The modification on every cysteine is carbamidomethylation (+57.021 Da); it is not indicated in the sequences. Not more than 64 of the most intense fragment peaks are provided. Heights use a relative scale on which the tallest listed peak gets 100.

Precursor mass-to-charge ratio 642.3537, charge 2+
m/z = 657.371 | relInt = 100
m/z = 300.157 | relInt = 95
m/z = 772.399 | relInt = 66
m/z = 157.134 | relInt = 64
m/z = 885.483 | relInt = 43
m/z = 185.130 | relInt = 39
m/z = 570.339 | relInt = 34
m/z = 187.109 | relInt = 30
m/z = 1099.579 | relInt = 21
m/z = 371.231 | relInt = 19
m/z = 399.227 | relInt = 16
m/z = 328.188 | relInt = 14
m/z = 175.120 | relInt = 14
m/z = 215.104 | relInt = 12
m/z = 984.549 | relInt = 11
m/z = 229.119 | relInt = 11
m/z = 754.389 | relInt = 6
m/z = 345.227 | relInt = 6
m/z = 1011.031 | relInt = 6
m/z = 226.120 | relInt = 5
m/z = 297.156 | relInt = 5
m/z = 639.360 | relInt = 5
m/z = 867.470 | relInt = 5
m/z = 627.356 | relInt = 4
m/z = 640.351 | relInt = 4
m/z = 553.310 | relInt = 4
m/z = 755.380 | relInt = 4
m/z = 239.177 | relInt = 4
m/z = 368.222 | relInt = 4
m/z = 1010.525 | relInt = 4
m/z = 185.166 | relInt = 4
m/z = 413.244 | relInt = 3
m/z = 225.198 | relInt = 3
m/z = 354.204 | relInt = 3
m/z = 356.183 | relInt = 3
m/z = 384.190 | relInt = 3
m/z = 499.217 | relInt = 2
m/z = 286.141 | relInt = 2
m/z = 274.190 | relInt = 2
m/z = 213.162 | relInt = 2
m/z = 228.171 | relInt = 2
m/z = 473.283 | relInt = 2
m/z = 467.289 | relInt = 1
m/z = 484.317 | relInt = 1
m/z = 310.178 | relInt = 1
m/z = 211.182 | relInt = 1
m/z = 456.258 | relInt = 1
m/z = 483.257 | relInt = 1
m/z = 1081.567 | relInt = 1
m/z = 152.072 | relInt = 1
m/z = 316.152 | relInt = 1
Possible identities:
- AIDVLDSPQAVR, probability 99%
Mods: none
Theoretical neutral mass: 1282.6881 Da
Explained intensity: 94%
Residues the ladder does not order: A1-I2
What each peak is:
y6	657.37
b3	300.16
y7	772.40
a2	157.13
y8	885.48
b2	185.13
y5	570.34
int(DV-28)	187.11
y10	1099.58
a4	371.23
b4	399.23
int(IDV)	328.19
y1	175.12
int(DV)	215.10
y9	984.55
int(ID)	229.12
y7-18	754.39
y3	345.23
int(PQ)	226.12
int(PQA)	297.16
y6-18	639.36
y8-18	867.47
y6-17	640.35
y5-17	553.31
y7-17	755.38
b10	1010.53
int(VL-28)	185.17
int(SPQA)	384.19
y2	274.19
int(VL)	213.16
y4	473.28
y4-17	456.26
y10-18	1081.57
int(LDS)	316.15

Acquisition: Material from Homo sapiens was analysed. Fragmented by HCD.